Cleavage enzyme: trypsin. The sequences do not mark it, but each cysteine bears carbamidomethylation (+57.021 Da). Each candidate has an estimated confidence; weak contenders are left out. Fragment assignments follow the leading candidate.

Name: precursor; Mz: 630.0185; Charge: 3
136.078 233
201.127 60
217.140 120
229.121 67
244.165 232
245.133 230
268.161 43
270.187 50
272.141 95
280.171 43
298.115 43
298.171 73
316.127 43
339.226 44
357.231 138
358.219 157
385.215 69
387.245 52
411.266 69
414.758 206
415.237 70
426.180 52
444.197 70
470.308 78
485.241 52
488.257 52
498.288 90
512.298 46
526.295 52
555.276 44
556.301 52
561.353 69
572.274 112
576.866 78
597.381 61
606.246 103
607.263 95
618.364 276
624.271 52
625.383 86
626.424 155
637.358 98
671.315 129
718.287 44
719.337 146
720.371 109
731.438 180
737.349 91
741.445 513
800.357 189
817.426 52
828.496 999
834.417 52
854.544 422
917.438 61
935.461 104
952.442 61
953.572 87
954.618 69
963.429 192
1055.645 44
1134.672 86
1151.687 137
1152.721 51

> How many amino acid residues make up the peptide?
Peptide length = 17 residues.

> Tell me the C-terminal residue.
Lysine, i.e. K.

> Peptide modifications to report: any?
No reportable modification.

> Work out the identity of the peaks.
[(244.165, "y(2)"), (626.424, "y(6)"), (741.445, "y(7)"), (854.544, "y(8)"), (1151.687, "y(11)"), (624.271, "b(5)"), (737.349, "b(6)"), (834.417, "b(7)"), (935.461, "b(8)"), (1134.672, "y(11)-NH3"), (606.246, "b(5)-H2O"), (719.337, "b(6)-H2O"), (917.438, "b(8)-H2O"), (136.078, "imm Y")]

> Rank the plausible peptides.
ESYPFLPTVIDGVLLPK
Estimated confidence: high, 99%

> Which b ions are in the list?
b5, b6, b7 and b8.

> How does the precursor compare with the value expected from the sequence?
A theoretical m/z of 630.0204 puts the error at -3.0 ppm.

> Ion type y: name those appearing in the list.
y2, y6, y7, y8 and y11.

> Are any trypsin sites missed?
No, none.